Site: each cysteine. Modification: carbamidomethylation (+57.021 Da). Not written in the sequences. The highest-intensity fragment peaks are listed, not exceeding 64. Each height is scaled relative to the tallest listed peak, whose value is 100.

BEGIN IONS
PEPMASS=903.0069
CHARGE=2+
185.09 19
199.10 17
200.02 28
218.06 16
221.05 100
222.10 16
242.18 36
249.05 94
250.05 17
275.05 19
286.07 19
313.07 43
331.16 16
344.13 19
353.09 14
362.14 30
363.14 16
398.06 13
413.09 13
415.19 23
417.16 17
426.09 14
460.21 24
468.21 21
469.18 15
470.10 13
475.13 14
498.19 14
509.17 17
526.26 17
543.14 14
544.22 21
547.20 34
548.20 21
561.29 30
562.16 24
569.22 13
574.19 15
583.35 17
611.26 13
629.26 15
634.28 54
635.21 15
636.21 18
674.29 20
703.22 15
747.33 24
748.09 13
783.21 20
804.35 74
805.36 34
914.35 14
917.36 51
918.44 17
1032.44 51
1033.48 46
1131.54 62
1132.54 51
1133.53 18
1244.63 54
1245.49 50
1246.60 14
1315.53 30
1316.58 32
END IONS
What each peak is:
y(2) +AK 218.06
y(3) +I 331.16
y(4) +E 460.21
y(5) +S 547.20
y(6) +S 634.28
y(7) +L 747.33
y(8) +G 804.35
y(9) +L 917.36
y(10) +D 1032.44
y(11) +V 1131.54
y(12) +L 1244.63
y(13) +A 1315.53
b(2) +TF 249.05
b(3) +I 362.14
b(5) +QA 561.29
b(6) +L 674.29
y(2)-H2O 200.02
y(3)-H2O 313.07
b(3)-H2O 344.13
b(5)-H2O 543.14
b(5)-NH3 544.22
a(2) 221.05
y(6) isotope 635.21
y(8) isotope 805.36
y(9) isotope 918.44
y(11) isotope 1132.54
y(12) isotope 1245.49
Leading candidate: TFIQALVDLGLSSEIAK
Confidence: high, 99%
PTMs: none
Molecular formula: C82H137N19O26
Theoretical neutral mass: 1803.9982 Da
Explained intensity: 61%
Protein: NAD(P)H-quinone oxidoreductase subunit 1 (ndhA, Q115G5)
Location: 10-26
Measured neutral mass: 1803.999 Da
Order not fixed by the main ion series: T1-F2, A16-K17

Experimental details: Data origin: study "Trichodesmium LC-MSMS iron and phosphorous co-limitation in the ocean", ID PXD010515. The origin of the sample is Trichodesmium erythraeum IMS101. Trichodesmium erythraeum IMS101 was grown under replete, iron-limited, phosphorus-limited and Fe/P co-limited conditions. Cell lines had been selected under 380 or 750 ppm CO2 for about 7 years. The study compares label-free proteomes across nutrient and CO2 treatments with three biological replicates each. Conditions of this sample: strain: IMS101. Peptides were generated by digestion with trypsin. Spectrometer: Orbitrap Fusion. Fragments were measured at unit resolution, so match them within 0.5 m/z.